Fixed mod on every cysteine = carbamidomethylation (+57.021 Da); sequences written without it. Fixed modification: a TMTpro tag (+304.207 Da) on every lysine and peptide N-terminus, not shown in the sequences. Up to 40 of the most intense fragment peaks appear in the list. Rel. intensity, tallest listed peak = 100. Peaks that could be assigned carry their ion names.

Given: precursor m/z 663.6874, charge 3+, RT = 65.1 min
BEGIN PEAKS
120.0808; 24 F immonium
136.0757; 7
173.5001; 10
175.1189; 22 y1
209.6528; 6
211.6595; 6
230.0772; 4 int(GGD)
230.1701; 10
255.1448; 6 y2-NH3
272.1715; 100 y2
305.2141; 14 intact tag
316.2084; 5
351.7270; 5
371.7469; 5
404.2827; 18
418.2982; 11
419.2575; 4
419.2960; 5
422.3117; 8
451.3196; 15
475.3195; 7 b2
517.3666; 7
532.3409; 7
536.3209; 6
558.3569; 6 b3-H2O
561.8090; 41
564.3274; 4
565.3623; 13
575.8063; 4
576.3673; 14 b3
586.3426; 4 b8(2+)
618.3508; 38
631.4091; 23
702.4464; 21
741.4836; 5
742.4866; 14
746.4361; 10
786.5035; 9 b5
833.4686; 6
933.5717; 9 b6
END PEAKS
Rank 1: GLTPLFHTAM[Oxidation]VGGDPR
Match confidence: fairly confident
Close rivals: n/a
Molecular formula: C82[13C]7H142N22[15N]2O25S | Calculated mass: 1988.0474 Da | Explained intensity: 41% | Bond coverage: 7 of 15 | Taxon: Rattus norvegicus

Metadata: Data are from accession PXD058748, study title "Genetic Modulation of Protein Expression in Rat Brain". The sample originates from Rattus norvegicus. Recorded for this sample: material: whole brain. Cleavage enzyme: trypsin. Precursors were fragmented using HCD; instrument: Orbitrap Fusion.